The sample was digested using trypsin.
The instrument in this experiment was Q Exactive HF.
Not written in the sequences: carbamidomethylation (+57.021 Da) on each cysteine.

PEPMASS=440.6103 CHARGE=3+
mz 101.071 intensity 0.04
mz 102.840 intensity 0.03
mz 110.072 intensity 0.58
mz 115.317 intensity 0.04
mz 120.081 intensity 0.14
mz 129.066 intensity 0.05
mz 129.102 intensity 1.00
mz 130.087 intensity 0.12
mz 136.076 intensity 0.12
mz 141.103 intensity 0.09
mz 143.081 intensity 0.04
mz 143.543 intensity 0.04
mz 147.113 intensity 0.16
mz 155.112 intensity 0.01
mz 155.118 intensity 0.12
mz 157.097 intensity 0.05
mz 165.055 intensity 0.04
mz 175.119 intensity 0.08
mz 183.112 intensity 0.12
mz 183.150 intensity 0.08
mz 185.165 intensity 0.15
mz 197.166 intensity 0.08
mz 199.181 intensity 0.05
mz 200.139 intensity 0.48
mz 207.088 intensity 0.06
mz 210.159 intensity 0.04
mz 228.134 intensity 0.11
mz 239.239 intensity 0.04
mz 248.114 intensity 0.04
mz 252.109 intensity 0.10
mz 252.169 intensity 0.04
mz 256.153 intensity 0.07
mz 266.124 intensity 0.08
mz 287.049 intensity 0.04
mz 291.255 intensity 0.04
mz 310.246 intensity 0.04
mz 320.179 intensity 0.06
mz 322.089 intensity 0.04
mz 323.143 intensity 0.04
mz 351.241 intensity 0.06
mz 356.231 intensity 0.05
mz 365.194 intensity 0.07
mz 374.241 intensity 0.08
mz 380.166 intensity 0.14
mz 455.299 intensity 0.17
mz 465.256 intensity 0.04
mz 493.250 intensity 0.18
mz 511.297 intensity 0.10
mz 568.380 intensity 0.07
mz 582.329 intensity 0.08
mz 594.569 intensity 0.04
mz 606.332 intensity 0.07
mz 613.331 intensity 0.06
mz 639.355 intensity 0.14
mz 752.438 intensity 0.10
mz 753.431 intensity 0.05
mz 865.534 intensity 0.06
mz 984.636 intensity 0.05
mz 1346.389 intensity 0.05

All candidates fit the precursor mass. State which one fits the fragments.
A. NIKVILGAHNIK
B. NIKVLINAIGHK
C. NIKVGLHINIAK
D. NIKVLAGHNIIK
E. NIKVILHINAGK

Answer: A (NIKVILGAHNIK).

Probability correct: 99%
Interpreted peaks:
H immonium	110.072
y1-H2O	129.102
y1-NH3	130.087
y1	147.113
a2	200.139
b2	228.134
y4++	256.153
internal GAH	266.124
y6++	320.179
internal AHN	323.143
b3	356.231
internal HNI	365.194
y3	374.241
internal GAHN	380.166
b4	455.299
y4	511.297
b5	568.380
y5	582.329
y6	639.355
y7	752.438
y8	865.534